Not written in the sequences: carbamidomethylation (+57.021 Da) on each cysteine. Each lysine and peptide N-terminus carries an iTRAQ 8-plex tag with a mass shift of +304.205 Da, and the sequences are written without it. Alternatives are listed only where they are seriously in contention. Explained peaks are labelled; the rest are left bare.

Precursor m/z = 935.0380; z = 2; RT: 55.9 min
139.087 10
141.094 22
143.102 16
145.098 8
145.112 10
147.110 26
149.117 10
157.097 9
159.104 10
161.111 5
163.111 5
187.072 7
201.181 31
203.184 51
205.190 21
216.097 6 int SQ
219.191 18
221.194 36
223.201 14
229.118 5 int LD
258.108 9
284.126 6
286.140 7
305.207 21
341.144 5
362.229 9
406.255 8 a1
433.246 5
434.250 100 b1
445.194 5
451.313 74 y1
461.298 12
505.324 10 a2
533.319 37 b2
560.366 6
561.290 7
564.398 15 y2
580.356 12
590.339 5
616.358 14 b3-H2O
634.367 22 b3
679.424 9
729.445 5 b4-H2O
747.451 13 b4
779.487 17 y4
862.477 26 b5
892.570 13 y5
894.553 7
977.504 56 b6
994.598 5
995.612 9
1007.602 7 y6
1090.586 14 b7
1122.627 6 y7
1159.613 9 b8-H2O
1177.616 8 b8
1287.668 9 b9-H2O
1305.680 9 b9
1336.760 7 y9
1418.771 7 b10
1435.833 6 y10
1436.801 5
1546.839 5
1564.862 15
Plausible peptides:
1) EVTLDDISQIK (0.99)
Modified residues: only the fixed ones; Calculated monoisotopic mass: 1868.0716 Da; Error: -5.4 ppm; Bond coverage: 10 of 10; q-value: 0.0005

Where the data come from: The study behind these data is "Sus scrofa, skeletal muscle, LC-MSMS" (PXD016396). Source organism: Sus scrofa domesticus. Sample details: run type: fraction series; strain: Duroc x Landrace x Large White crossbred; material: longissimus dorsi skeletal muscle; multiplexed diets: control (1.31% lysine), lysine deficiency (0.83% lysine), lysine rescue, pooled reference; fraction: 10. Protease: trypsin. Acquisition details: instrument Orbitrap Fusion, fragmentation HCD.